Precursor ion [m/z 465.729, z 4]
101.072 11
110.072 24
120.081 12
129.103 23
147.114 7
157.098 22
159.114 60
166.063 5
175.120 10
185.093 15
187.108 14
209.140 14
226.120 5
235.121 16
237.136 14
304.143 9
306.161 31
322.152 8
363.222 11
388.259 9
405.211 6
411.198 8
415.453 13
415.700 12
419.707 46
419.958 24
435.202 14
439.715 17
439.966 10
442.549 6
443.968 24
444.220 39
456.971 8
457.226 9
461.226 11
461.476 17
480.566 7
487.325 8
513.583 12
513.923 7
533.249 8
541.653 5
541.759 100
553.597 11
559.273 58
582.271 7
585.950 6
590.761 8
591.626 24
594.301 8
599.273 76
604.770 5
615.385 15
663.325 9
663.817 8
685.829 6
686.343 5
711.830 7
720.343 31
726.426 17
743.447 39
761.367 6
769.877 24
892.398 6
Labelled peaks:
mz,ion
541.759,y8^2+
599.273,y9^2+
559.273,y13^3+
419.707,y13^4+
444.220,y14^4+ isotope
306.161,y2
720.343,y11^2+
769.877,y12^2+
591.626,y14^3+
419.958,y13^4+ isotope
110.072,immonium H
443.968,y14^4+
157.098,a2
461.476,prec-NH3^4+
235.121,internal-PH
185.093,b2
209.140,internal-HV-CO
237.136,internal-HV
435.202,y3
120.081,immonium F
513.583,y12^3+
101.072,immonium Q
461.226,prec-H2O^4+
175.120,y1
304.143,b3-H2O
663.325,y10^2+
590.761,y9-NH3^2+
322.152,b3
533.249,y8-NH3^2+
582.271,y4
711.830,y11-NH3^2+
480.566,y11^3+
761.367,b7-NH3
442.549,y10^3+
Proposed peptides: {"SPHVNKDSREQFEMR": 0.99}
Theoretical neutral mass: 1858.8744 Da
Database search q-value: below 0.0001
From protein: Small ribosomal subunit protein uS10 (rpsJ, A0A8S0X3J1)
Protein positions: 53-67
Species: Acididesulfobacillus acetoxydans
Measured neutral mass: 1858.887 Da
Order not fixed by the main ion series: S8-Q11
Probably mixed in: SVQQVLQK [z=2] - y1 147.114, b2 187.108, y3 388.259, y4 487.325, y5 615.385, y6 743.447

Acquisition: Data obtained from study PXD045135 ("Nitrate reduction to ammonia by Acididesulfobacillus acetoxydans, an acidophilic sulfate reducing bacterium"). The biological source of the sample is Acididesulfobacillus acetoxydans. Experimental condition: strain: DSM 29876; material: cells; medium: anoxic basal medium with glycerol and yeast extract; time: mid-exponential phase; treatment: sulfate as electron acceptor (20 mM sulfate). Proteolysis: trypsin. Fragmentation by HCD; spectra measured on Orbitrap Exploris 480.